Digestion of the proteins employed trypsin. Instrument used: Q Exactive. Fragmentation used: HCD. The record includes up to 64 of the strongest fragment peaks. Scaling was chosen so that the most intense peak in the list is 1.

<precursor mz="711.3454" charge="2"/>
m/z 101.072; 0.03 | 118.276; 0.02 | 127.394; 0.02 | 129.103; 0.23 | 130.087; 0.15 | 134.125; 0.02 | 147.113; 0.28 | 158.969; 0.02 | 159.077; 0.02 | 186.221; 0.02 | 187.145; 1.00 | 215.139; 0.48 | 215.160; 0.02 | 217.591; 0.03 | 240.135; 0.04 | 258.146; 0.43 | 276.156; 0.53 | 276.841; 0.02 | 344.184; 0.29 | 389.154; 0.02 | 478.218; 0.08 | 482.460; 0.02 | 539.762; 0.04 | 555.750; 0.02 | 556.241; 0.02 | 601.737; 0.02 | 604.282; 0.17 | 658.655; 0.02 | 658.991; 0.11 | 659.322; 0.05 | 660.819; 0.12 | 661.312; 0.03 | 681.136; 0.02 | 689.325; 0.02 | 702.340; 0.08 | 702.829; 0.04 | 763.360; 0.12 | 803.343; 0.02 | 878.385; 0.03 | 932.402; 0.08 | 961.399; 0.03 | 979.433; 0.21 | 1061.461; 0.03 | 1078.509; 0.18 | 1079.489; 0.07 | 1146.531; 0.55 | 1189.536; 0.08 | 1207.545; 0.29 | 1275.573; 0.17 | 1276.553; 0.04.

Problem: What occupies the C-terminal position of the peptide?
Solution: Lysine (K).

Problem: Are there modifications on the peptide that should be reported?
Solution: No, there is none to report.

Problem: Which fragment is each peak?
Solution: a2 187.15 | b10 1146.53 | y2 276.16 | b2 215.14 | y2-H2O 258.15 | b3 344.18 | y10 1207.55 | y1 147.11 | y1-H2O 129.10 | y8 979.43 | y9 1078.51 | y10^2 604.28 | b11 1275.57 | y1-NH3 130.09 | y6 763.36 | y11^2 660.82 | y10-H2O 1189.54 | y4 478.22 | prec-H2O^2 702.34 | b6 659.32 | prec-NH3^2 702.83 | y9^2 539.76 | y7 878.39

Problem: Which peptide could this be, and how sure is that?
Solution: TLEVTDRESDEK
How sure: 0.99

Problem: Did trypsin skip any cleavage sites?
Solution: Cleavage was missed after R7, for a total of 1.

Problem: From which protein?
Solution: Tropomyosin (NEMVEDRAFT_v1g210012, A7SC63), residues 93 to 104.

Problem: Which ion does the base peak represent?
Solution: m/z 187.145 is assigned as a2, that is, the first 2 residues (TL), charge 1+, minus CO.